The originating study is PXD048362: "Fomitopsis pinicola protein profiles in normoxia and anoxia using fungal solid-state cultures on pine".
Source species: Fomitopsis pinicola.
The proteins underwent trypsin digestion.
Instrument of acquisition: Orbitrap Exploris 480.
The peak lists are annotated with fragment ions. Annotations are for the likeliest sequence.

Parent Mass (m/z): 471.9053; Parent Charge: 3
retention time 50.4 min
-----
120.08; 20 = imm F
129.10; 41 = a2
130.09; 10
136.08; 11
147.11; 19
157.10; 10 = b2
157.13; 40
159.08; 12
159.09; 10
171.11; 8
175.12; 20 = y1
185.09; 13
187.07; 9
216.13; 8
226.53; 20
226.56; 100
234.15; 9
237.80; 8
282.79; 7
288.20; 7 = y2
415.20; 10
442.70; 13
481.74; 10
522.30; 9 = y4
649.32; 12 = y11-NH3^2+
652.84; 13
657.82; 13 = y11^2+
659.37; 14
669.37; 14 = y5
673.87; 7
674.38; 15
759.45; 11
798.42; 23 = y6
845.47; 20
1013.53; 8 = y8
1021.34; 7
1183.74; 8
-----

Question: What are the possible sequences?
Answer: VGEDSKEFFSIR
Posterior probability: 0.99
Alternative assignments: nothing close

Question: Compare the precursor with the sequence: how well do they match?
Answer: The calculated m/z equals 471.9051; accordingly, the error equals +0.3 ppm.